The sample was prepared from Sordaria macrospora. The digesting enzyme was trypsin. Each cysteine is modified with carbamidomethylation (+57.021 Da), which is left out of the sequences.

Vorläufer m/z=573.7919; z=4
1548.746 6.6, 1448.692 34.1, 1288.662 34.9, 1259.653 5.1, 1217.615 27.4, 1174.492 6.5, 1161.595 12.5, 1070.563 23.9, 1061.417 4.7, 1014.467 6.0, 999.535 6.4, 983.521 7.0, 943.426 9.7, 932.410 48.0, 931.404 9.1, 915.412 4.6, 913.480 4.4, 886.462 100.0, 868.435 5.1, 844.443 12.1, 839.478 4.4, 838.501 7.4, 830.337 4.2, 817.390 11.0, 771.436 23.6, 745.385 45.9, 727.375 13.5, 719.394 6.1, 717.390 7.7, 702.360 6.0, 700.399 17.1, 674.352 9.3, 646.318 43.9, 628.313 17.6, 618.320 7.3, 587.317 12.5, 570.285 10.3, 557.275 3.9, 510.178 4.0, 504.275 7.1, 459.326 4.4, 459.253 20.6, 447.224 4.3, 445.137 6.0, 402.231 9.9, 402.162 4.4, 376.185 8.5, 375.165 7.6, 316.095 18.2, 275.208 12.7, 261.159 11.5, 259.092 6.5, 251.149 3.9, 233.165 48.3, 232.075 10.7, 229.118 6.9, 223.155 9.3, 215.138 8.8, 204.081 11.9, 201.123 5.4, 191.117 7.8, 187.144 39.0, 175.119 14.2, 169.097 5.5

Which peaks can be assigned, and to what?
mz,ion
745.385,b8
646.318,b7
1288.662,y12
1448.692,y13
1217.615,y11
1070.563,y10
628.313,b7-H2O
727.375,b8-H2O
275.208,y2
587.317,y16(3+)
844.443,b9
717.390,a8
375.165,int PYGG
618.320,a7
983.521,y9
169.097,b2
459.326,y4
839.478,y7

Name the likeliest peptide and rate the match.
APYGGSLVVCAFSGSHQDAIKK (almost certain)
Probably co-isolated: FLDALQGPGTK, 2+, precursor 573.81. Ions: b2 261.159, b3 376.185, y4 402.231, b4 447.224, y5 459.253, y7 700.399, y8 771.436, y9 886.462